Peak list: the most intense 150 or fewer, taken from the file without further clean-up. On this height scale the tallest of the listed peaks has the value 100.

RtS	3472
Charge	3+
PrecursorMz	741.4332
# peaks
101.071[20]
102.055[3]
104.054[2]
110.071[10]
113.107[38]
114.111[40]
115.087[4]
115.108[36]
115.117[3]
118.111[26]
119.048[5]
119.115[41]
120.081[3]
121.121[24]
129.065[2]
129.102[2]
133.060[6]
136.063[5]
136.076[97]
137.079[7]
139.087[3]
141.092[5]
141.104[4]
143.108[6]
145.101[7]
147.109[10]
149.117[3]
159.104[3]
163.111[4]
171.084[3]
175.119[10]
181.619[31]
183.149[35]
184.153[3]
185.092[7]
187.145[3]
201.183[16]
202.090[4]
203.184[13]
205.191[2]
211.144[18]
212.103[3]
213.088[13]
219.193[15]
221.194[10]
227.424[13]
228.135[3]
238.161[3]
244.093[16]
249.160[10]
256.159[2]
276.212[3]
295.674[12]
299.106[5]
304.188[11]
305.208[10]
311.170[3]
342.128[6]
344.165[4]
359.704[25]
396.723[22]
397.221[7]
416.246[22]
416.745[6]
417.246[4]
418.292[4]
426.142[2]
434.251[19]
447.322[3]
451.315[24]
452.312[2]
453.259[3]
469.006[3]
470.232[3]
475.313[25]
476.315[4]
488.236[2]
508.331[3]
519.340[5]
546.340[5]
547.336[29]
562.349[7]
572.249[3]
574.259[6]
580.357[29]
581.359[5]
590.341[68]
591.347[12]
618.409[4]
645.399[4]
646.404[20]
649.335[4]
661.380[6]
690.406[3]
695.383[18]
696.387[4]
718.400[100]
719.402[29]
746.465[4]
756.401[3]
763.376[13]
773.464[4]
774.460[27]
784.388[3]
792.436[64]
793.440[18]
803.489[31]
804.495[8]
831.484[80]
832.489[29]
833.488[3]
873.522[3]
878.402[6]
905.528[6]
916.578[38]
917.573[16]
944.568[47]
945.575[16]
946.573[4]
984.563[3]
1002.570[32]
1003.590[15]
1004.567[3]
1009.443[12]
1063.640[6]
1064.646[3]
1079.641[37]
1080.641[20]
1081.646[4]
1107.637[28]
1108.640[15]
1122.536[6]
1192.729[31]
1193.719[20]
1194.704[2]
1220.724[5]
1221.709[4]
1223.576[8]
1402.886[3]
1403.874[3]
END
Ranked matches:
1) (itraq8)-LD(cam)QLIYIPLPDEK(itraq8) - moderate
Observed mass: 2221.278 Da
Interpreted peaks:
m/z 101.071: immonium Q
m/z 102.055: immonium E
m/z 113.107: reporter ion
m/z 114.111: reporter ion
m/z 115.108: reporter ion
m/z 115.117: reporter ion
m/z 118.111: reporter ion
m/z 119.115: reporter ion
m/z 121.121: reporter ion
m/z 136.076: immonium Y
m/z 137.079: immonium Y M+1
m/z 183.149: internal IP-CO
m/z 184.153: internal IP-CO M+1
m/z 185.092: internal PD-CO
m/z 211.144: internal IP
m/z 213.088: internal PD
m/z 342.128: internal PDE
m/z 396.723: y4 2+
m/z 418.292: b1
m/z 451.315: y1
m/z 453.259: y5 2+
m/z 562.349: a2
m/z 580.357: y2
m/z 581.359: y2 M+1
m/z 590.341: b2
m/z 591.347: b2 M+1
m/z 690.406: a3
m/z 695.383: y3
m/z 696.387: y3 M+1
m/z 718.400: b3
m/z 719.402: b3 M+1
m/z 792.436: y4
m/z 793.440: y4 M+1
m/z 803.489: a4
m/z 804.495: a4 M+1
m/z 831.484: b4
m/z 832.489: b4 M+1
m/z 833.488: b4 M+2
m/z 905.528: y5
m/z 916.578: a5
m/z 944.568: b5
m/z 945.575: b5 M+1
m/z 946.573: b5 M+2
m/z 984.563: y6-H2O
m/z 1002.570: y6
m/z 1079.641: a6
m/z 1080.641: a6 M+1
m/z 1081.646: a6 M+2
m/z 1107.637: b6
m/z 1108.640: b6 M+1
m/z 1220.724: b7

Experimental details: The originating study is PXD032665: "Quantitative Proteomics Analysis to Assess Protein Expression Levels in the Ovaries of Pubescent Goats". Organism: Capra hircus. Sample conditions: strain: Anhui white goat; material: ovary; itraq mix: prepubertal and pubertal ovaries. The digestion used trypsin. Measurements were performed with Q Exactive HF as the instrument.